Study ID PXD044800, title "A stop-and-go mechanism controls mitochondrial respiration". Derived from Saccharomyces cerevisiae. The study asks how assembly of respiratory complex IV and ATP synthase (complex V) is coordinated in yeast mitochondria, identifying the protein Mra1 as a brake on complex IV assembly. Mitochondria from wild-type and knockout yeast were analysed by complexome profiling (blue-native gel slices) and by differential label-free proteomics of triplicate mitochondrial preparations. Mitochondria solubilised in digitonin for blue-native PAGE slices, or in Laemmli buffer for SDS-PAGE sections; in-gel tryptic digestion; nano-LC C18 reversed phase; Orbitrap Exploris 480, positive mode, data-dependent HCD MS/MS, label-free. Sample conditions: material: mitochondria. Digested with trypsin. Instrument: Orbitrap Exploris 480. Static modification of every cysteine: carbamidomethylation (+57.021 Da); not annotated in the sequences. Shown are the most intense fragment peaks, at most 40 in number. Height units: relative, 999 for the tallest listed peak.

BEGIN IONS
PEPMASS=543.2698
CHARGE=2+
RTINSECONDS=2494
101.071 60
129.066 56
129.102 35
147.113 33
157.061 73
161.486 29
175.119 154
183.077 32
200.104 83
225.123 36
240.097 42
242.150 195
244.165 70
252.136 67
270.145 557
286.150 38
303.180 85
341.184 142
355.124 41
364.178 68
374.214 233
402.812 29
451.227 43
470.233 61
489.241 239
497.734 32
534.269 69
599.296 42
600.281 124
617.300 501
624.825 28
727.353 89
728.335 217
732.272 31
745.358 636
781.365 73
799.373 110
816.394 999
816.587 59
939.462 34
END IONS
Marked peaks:
175.119  y(1) +R
303.180  y(2) +Q
374.214  y(3) +A
489.241  y(4) +D
617.300  y(5) +Q
745.358  y(6) +Q
816.394  y(7) +A
157.061  b(1) +[+27.9949]-Q
270.145  b(2) +I
341.184  b(3) +A
286.150  y(2)-NH3
599.296  y(5)-H2O
600.281  y(5)-NH3
727.353  y(6)-H2O
728.335  y(6)-NH3
364.178  y(6)-H2O(2+)
799.373  y(7)-NH3
252.136  b(2)-H2O
451.227  b(4)-H2O
129.066  a(1)
242.150  a(2)
534.269  p-H2O(2+)
200.104  internal AQ
101.071  imm. Q
Top candidate: [+27.9949]-QIAQQDAQR
Chance of being right: 90%
Modifications: formylation on the N-terminus | Molecular formula: C43H72N16O17 | Cleavages seen: 8 of 8 | Protein match: Prohibitin-2 (PHB2, P50085) | Species: Saccharomyces cerevisiae | Neutral mass: 1084.525 Da | Order not shown by the fragments: none